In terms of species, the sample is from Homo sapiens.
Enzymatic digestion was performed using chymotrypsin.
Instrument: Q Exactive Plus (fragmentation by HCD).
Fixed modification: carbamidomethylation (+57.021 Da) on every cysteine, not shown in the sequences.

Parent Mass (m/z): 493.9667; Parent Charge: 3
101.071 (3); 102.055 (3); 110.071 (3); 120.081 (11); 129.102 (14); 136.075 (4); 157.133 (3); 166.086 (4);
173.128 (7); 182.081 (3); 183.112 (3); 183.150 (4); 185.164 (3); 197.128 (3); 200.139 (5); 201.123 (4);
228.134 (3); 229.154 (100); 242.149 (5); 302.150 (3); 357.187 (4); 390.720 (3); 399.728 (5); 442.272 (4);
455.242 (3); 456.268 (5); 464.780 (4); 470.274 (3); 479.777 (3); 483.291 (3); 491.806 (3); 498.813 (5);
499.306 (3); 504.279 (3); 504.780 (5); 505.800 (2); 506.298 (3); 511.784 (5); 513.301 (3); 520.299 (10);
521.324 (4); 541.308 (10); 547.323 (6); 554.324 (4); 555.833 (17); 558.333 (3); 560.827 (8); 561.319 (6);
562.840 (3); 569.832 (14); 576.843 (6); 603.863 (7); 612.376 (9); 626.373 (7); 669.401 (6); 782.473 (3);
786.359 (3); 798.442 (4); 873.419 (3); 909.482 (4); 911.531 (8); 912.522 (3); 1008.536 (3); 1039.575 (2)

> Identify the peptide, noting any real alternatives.
1. AERIAKEIQVIPL (99%)

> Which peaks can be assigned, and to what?
Imm-Q = 101.071, Imm-E = 102.055, int. AK = 200.139, int. QV = 228.134, y2 = 229.154, int. IQ = 242.149, b3 = 357.187, b7-H2O^2+ = 390.720, b7^2+ = 399.728, b8^2+ = 456.268, b4 = 470.274, b9-NH3^2+ = 511.784, b9^2+ = 520.299, b5 = 541.308, b10-H2O^2+ = 560.827, b10-NH3^2+ = 561.319, b10^2+ = 569.832, b11^2+ = 626.373, b6 = 669.401, b7 = 798.442, b8 = 911.531, b9 = 1039.575

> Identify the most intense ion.
The ion observed at m/z 229.154 is y2. It represents the last 2 residues (PL), charge 1+.

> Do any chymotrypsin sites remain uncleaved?
Missed cleavages: none.

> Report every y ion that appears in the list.
y2.

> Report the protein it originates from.
Inositol monophosphatase 1 (IMPA1, P29218), residues 259 to 271.